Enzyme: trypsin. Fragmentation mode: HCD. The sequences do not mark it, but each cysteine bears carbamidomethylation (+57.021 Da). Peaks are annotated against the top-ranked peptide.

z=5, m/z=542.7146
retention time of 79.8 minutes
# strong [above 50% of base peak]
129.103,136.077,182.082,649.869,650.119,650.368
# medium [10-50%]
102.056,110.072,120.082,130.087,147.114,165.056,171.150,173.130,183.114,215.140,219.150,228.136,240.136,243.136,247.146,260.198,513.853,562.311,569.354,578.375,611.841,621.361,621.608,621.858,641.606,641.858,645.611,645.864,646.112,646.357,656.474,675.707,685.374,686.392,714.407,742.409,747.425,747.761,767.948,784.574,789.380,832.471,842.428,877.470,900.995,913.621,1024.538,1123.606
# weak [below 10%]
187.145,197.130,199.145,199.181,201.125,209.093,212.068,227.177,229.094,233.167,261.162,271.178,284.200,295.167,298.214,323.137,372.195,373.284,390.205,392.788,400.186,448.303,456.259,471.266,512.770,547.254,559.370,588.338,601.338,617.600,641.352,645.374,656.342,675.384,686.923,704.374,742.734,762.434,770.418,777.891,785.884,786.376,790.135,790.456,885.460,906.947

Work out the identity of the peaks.
147.114 y1; 260.198 y2; 373.284 y3; 187.145 y3++; 656.474 y6; 784.574 y7; 392.788 y7++; 913.621 y8; 513.853 y9++; 578.375 y10++; 767.948 y13++; 832.471 y14++; 900.995 y15++; 714.407 y18+++; 747.425 y19+++; 790.135 y20+++; 228.136 b2; 588.338 b10++; 842.428 b14++; 129.103 y1-H2O; 130.087 y1-NH3; 448.303 y8-H2O++; 704.374 b12-H2O++; 284.200 internal-LGI; 456.259 internal-NNKV; 102.056 immonium E; 110.072 immonium H; 136.077 immonium Y; 747.761 y19+++ isotope

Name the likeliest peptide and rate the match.
INNKVVQLHEYSEELEKLGILIK (prob. 0.99)